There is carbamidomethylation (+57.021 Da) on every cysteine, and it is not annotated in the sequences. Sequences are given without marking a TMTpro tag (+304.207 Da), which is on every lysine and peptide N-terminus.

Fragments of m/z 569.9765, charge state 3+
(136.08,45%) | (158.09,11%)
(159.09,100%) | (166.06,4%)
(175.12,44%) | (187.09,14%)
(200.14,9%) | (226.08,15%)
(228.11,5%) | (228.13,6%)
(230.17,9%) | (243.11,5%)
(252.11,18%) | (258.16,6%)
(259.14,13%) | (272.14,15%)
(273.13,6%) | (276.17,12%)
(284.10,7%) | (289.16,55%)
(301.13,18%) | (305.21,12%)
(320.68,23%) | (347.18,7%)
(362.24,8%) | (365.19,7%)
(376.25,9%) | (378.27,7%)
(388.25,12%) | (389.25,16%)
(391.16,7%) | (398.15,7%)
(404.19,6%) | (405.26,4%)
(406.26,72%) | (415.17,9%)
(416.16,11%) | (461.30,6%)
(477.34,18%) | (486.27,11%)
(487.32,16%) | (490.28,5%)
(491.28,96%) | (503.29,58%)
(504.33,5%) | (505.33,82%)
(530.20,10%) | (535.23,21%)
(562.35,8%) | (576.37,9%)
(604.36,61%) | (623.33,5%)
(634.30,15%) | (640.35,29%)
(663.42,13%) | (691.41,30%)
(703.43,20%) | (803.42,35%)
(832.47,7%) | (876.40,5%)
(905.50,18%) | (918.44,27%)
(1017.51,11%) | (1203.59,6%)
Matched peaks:
- 136.08: imm Y
- 158.09: y1-NH3
- 159.09: imm W
- 175.12: y1
- 200.14: int NI-CO
- 228.13: int NI
- 252.11: int HN
- 259.14: y2-NH3
- 273.13: int YH-CO
- 276.17: y2
- 301.13: int YH
- 305.21: tag ion
- 320.68: y5++
- 365.19: int HNI
- 378.27: a1
- 389.25: y3
- 406.26: b1
- 415.17: int YHN
- 416.16: int DYH
- 477.34: a2
- 486.27: y4-NH3
- 487.32: b2-H2O
- 503.29: y4
- 505.33: b2
- 530.20: int DYHN
- 623.33: y5-NH3
- 640.35: y5
- 663.42: a3
- 691.41: b3
- 803.42: y6
- 905.50: b5
- 918.44: y7
- 1017.51: y8
- 1203.59: y9
Suggested sequence: TVWVDYHNITR
Certainty: confident
Close rivals: none close
Mods: only the fixed ones | Precursor mass error: +0.7 ppm | Intensity explained: 64% | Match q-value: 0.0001 | Protein match: Pyruvate kinase PKLR (Pklr, P12928) | Residues: 199-209 | Organism: Rattus norvegicus | Measured neutral mass: 1706.908 Da | Stretches of unproven order: none

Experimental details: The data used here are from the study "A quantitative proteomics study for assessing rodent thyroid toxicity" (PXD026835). The biological source of the sample is Rattus norvegicus. The proteins were cleaved with trypsin. How were the spectra acquired? On Q Exactive HF, using HCD.